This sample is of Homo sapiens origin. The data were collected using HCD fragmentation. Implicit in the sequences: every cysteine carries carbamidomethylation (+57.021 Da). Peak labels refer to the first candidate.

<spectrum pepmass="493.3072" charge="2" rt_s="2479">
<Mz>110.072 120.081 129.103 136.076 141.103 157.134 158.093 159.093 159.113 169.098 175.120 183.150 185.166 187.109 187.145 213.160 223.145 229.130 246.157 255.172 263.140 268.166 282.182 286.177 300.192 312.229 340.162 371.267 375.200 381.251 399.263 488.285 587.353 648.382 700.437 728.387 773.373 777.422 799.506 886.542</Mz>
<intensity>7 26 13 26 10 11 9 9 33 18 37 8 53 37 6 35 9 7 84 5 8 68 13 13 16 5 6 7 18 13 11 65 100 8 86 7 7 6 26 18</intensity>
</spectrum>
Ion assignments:
ion	m/z
y1-17	158.09
a2	159.11
b2-18	169.10
y1	175.12
int VL-28	185.17
b2	187.11
int VL	213.16
y2-17	229.13
y2	246.16
b3-18	268.17
int SVL-18	282.18
b3	286.18
int SVL	300.19
int VLV	312.23
a4	371.27
y3	375.20
b4-18	381.25
b4	399.26
y4	488.29
y5	587.35
y6	700.44
y7	799.51
y8	886.54
Best match: VSVLVLEAR
Conf.: 99%
Other possibilities: -
Modifications: none | Formula: C44H80N12O13 | Error: +3.1 ppm | Neutral mass: 984.600 Da | Order not shown by the fragments: none